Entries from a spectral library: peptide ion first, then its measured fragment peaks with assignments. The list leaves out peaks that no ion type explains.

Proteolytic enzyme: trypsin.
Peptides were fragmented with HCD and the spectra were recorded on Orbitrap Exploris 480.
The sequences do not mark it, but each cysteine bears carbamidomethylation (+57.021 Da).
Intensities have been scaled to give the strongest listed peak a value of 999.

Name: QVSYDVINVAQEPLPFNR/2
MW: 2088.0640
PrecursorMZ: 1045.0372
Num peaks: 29
120.081 202 imm(F)
136.076 461 imm(Y)
175.119 554 y1
200.139 533 a2
228.134 284 b2
297.156 568 b3-H2O
315.166 279 b3
366.129 393 internal SYD
378.165 185 internal YDV
461.203 181 b4-NH3
465.196 154 internal VSYD
533.283 683 y4
575.245 233 b5-H2O
576.231 399 b5-NH3
675.303 219 b6-NH3
699.380 238 y12^2
743.420 866 y6
872.462 305 y7
1000.518 385 y8
1036.534 258 precursor-NH3^2
1071.557 999 y9
1170.625 337 y10
1284.669 766 y11
1397.755 653 y12
1496.822 205 y13
1611.849 232 y14
1774.914 214 y15
1861.953 243 y16
1862.943 311 y16 iso1
Posterior probability: 0.99

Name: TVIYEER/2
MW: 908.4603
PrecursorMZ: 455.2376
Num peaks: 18
136.076 172 imm(Y)
158.093 45 y1-NH3
173.129 999 a2
175.119 203 y1
183.113 27 b2-H2O
201.123 284 b2
241.082 34 internal EE-H2O
249.159 51 internal IY-CO
259.091 55 internal EE
277.153 24 internal IY
287.136 32 y2-NH3
293.113 18 internal YE
304.162 157 y2
433.205 80 y3
579.243 23 y4-NH3
596.268 354 y4
709.352 744 y5
808.417 34 y6
Posterior probability: 0.99